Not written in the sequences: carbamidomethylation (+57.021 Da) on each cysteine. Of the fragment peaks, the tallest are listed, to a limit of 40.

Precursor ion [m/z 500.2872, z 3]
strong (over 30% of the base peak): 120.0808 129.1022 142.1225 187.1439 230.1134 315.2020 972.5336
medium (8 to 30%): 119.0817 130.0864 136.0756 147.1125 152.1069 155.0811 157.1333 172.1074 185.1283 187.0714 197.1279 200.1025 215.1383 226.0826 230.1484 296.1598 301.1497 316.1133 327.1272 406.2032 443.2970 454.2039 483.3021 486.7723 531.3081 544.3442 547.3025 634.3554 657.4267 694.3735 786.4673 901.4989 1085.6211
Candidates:
* LTQALADQ[+0.9840]LTKPAK (confidence 0.99)
Mods: deamidation on Q8
Molecular formula: C66H115N17O22
Monoisotopic mass: 1497.8403 Da
Mass error: -0.3 ppm
Measured neutral mass: 1497.840 Da
Order taken from the database: L1-T2, Q3-A4, P12-A13
Matched peaks: 147.1125 -> y1, 315.2020 -> y3, 443.2970 -> y4, 544.3442 -> y5, 657.4267 -> y6, 786.4673 -> y7, 901.4989 -> y8, 972.5336 -> y9, 486.7723 -> y9++, 1085.6211 -> y10, 215.1383 -> b2, 129.1022 -> y1-H2O, 130.0864 -> y1-NH3, 197.1279 -> b2-H2O, 187.1439 -> a2, 157.1333 -> internal AL-CO, 172.1074 -> internal QA-CO, 185.1283 -> internal AL, 187.0714 -> internal AD, 200.1025 -> internal QA, 230.1134 -> internal TQ, 230.1484 -> internal TK, 301.1497 -> internal TQA, 316.1133 -> internal ADQ[+0.9840]

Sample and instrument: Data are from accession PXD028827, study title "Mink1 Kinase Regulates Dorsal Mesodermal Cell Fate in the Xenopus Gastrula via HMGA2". Organism: Xenopus tropicalis. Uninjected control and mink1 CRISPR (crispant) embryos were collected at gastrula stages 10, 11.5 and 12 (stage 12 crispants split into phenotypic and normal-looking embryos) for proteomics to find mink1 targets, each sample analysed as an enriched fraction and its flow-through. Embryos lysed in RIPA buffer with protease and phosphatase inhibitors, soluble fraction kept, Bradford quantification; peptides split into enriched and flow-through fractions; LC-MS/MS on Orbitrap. Sample conditions: material: whole embryo lysate, soluble fraction; genotype: mink1 crispant; treatment: Cas9 with mink1 sgRNA injection; time: stage 10. The experiment used LTQ Orbitrap Elite as its mass spectrometer.